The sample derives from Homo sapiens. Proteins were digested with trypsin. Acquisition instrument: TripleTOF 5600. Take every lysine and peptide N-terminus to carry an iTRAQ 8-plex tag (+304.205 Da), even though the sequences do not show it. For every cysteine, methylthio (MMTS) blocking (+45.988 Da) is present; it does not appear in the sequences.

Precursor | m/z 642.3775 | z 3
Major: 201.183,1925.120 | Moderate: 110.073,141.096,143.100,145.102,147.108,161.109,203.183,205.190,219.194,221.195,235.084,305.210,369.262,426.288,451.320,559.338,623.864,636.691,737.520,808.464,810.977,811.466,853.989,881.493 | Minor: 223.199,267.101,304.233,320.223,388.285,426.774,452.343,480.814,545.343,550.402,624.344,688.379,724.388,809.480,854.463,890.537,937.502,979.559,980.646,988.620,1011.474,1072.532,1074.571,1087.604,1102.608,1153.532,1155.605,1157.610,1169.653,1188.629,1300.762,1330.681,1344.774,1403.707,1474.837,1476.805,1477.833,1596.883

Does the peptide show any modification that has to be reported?
No modifications to list.

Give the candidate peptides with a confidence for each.
KNHEEEVK
Match confidence: 0.99

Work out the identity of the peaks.
451.320,y1
808.464,y4
110.073,Imm-H
623.864,b5^2
426.288,b2^2
636.691,precursor-NH3^3
559.338,b4^2
369.262,b1^2
737.520,b1
988.620,b3
688.379,b6^2
1074.571,y6
937.502,y5
1474.837,b7
1188.629,y7

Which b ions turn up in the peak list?
b1, b2, b3, b4, b5, b6 and b7.

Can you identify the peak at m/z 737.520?
The ion b1 accounts for m/z 737.520: the first residue (K), charge 1+.